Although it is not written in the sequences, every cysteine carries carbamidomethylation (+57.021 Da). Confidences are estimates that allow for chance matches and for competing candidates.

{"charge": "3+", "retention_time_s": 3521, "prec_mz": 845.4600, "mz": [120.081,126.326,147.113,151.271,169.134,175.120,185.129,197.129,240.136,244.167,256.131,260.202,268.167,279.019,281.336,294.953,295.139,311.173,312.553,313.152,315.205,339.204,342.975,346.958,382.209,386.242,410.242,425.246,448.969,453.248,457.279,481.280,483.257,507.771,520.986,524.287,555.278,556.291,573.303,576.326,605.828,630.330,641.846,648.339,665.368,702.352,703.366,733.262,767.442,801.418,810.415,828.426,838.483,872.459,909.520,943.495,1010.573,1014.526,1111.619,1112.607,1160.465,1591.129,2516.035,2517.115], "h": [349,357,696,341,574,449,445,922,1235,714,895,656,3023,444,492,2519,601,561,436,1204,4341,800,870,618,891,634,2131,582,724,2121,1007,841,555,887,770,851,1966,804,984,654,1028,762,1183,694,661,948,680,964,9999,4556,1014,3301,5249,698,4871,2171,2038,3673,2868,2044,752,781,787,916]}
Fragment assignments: 147.113 -> y1 | 315.205 -> y3 | 386.242 -> y4 | 457.279 -> y5 | 767.442 -> y9 | 838.483 -> y10 | 909.520 -> y11 | 1010.573 -> y12 | 1111.619 -> y13 | 185.129 -> b2 | 555.278 -> b6 | 702.352 -> b7 | 801.418 -> b8 | 872.459 -> b9 | 943.495 -> b10 | 1014.526 -> b11 | 169.134 -> int(PV-CO) | 197.129 -> int(PV) | 240.136 -> int(AAP) | 256.131 -> int(PSA) | 268.167 -> int(APV) | 311.173 -> int(AAAP) | 339.204 -> int(AAPV) | 382.209 -> int(PAAAA) | 410.242 -> int(PVAAA) | 453.248 -> int(PAAAAA) | 573.303 -> int(PSAFVA) | 120.081 -> immonium F
Best hit: LADPSAFVAAAPVAAATTAAPAAAAAPAK (confidence 90%)
Mods: none; Monoisotopic mass: 2533.3540 Da; From protein: Large ribosomal subunit protein uL10 (RPLP0, P05388); Taxon: Homo sapiens; Observed mass: 2533.358 Da

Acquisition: Organism(s): Homo sapiens. Precursor fragmentation: HCD.